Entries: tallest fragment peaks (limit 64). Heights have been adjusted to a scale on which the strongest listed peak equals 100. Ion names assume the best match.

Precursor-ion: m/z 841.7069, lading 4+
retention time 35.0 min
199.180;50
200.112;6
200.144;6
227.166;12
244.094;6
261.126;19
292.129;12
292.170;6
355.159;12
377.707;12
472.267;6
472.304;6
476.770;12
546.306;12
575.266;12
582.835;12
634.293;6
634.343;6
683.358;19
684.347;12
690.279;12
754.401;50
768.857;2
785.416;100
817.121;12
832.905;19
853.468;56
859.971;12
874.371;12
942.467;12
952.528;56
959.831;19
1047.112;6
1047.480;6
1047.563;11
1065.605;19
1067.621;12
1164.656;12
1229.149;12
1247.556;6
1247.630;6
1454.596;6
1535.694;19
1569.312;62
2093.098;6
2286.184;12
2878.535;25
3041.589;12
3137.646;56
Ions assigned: y5 546.306, y6 683.358, y7 754.401, y7(2+) 377.707, y8 853.468, y9 952.528, y9(2+) 476.770, y10 1065.605, y11(2+) 582.835, y25(3+) 959.831, y27 3137.646, y27(2+) 1569.312, a2 199.180, internal QD 244.094, internal PY 261.126
Candidate: LLPYWQDELSRDLLDDKVVLVVAHGNSLR (highly likely, 90%)
Chemical formula: C152H243N41O45
Theoretical neutral mass: 3362.7987 Da
Share of listed intensity explained: 51%
Precursor neutral mass: 3362.798 Da
Order not shown by the fragments: P3-Y4, W5-V18, G25-R29

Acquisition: The digestion used trypsin. Instrument for these spectra: TripleTOF 6600+.